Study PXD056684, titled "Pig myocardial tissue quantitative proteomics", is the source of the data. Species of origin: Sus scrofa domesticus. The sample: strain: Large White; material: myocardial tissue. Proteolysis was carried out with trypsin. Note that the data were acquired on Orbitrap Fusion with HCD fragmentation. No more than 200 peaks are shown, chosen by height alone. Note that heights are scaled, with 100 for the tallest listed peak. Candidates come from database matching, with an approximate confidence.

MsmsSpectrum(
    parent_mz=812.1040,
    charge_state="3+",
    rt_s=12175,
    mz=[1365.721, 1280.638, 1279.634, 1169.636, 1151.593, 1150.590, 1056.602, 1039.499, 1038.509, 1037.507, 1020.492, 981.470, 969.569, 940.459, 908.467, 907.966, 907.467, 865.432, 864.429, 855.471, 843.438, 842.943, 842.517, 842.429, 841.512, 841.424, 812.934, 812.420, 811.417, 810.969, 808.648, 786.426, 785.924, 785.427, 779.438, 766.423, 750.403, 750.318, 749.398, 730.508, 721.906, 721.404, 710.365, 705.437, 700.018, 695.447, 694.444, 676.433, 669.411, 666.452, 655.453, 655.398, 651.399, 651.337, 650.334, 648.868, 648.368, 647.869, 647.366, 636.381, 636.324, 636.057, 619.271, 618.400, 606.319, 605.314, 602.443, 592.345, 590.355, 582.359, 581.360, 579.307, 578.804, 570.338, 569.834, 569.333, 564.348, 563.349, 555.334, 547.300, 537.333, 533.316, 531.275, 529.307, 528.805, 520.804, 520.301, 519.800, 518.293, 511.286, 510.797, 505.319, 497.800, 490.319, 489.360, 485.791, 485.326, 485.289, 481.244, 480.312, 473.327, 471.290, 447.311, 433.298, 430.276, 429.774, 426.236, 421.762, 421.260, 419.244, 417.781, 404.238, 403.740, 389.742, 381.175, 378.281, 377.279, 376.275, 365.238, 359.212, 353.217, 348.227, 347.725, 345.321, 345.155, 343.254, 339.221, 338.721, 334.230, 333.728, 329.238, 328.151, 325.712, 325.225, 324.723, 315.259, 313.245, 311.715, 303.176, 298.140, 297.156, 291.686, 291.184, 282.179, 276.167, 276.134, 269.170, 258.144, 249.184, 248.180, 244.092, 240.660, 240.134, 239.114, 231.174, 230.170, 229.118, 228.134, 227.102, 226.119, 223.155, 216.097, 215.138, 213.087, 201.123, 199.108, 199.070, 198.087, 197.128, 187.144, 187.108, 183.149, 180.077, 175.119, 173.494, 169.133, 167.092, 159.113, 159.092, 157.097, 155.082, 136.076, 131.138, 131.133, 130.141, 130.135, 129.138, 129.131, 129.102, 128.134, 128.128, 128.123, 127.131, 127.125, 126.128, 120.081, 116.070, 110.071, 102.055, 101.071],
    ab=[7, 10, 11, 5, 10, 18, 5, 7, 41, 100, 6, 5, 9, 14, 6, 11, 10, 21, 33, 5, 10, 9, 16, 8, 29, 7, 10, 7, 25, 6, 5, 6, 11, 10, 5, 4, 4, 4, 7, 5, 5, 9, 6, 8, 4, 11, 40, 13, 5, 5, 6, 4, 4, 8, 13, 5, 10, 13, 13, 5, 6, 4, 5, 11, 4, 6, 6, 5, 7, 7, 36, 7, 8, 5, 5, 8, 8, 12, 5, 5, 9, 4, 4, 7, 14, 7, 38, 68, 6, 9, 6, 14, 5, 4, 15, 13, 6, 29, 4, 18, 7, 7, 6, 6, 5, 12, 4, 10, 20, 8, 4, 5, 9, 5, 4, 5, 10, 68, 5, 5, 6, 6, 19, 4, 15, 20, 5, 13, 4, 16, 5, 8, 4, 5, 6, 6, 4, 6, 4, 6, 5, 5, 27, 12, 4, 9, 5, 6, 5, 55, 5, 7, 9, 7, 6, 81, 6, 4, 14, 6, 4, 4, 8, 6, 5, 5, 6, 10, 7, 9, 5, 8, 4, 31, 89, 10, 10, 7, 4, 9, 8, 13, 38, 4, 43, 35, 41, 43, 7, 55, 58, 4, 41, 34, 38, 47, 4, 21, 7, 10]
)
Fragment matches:
175.119: y1+ +R
419.244: y3+ +ML
547.300: y4+ +Q
710.365: y5+ +Y
940.459: y7+ +ET
1037.507: y8+ +P
1150.590: y9+ +L
1279.634: y10+ +E
343.254: b1+ +[+229.1629]-L
480.312: b2+ +H
240.660: b2++
581.360: b3+ +T
291.184: b3++
694.444: b4+ +I
347.725: b4++
841.512: b5+ +F
421.260: b5++
969.569: b6+ +Q
485.289: b6++
1056.602: b7+ +S
528.805: b7++
563.349: b3-H2O+
282.179: b3-H2O++
676.433: b4-H2O+
338.721: b4-H2O++
519.800: b7-H2O++
569.333: b8-H2O++
315.259: a1+
666.452: a4+
159.113: internal SV-CO
187.108: internal SV
187.144: internal TI-CO
197.128: internal TI-H2O
198.087: internal QS-H2O
199.108: internal PE-CO
201.123: internal VE-CO
215.138: internal TI
216.097: internal QS
227.102: internal PE
229.118: internal VE
239.114: internal HT
276.134: internal FQ
328.151: internal PET
619.271: internal PETYQ
101.071: imm Q
102.055: imm E
110.071: imm H
120.081: imm F
136.076: imm Y
230.170: tag ion
126.128: reporter
127.125: reporter
127.131: reporter
128.123: reporter
128.128: reporter
128.134: reporter
129.131: reporter
129.138: reporter
130.135: reporter
130.141: reporter
131.133: reporter
131.138: reporter
231.174: tag ion isotope
291.686: b3++ isotope
339.221: b4-H2O++ isotope
348.227: b4++ isotope
421.762: b5++ isotope
485.791: b6++ isotope
520.301: b7-H2O++ isotope
520.804: b7-H2O++ 2nd isotope
529.307: b7++ isotope
564.348: b3-H2O+ isotope
569.834: b8-H2O++ isotope
570.338: b8-H2O++ 2nd isotope
582.359: b3+ isotope
695.447: b4+ isotope
842.517: b5+ isotope
1038.509: y8+ isotope
1151.593: y9+ isotope
1280.638: y10+ isotope
Candidate: [+229.1629]-LHTIFQSVELPETYQMLR
Confidence: 99%
Formula: C108[13C]4H177N26[15N]O31S
Share of listed intensity explained: 59%
Stretches of unproven order: E12-T13, M16-L17